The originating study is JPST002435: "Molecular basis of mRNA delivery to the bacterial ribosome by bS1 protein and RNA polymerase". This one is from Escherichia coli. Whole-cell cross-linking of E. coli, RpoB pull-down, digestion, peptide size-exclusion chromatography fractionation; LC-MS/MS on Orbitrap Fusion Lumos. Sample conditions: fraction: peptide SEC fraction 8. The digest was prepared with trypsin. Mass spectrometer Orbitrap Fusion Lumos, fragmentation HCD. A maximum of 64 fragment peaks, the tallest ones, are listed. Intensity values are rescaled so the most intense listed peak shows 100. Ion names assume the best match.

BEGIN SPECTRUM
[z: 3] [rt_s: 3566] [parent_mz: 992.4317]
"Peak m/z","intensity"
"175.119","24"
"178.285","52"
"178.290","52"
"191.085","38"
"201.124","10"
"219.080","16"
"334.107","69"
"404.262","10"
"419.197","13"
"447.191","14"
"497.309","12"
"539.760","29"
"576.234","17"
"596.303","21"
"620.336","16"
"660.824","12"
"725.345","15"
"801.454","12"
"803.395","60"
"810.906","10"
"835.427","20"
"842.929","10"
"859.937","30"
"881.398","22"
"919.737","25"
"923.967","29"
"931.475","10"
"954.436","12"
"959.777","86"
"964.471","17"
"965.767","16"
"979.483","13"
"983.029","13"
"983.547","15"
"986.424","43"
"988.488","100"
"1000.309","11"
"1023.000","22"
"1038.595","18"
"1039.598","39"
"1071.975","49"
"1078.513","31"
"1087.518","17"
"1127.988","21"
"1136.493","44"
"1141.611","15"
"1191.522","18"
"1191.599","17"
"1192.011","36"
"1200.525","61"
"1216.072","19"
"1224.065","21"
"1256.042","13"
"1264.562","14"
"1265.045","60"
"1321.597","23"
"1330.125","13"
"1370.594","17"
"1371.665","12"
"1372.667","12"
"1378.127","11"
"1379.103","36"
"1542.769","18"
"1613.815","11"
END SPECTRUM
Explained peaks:
y1	175.119
y3	404.262
y5	620.336
y7	835.427
y8	964.471
y9	1078.513
y9^2+	539.760
y10	1191.599
y10^2+	596.303
y11^2+	660.824
y12^2+	725.345
y13^2+	803.395
y14^2+	859.937
y15^2+	923.967
y16^2+	988.488
y16-18^2+	979.483
parent-18^3+	986.424
Suggested sequence: SM[Oxidation]DLEQEC[Trioxidation]EQLREELNETNSETKR
Estimated confidence: moderate, 80%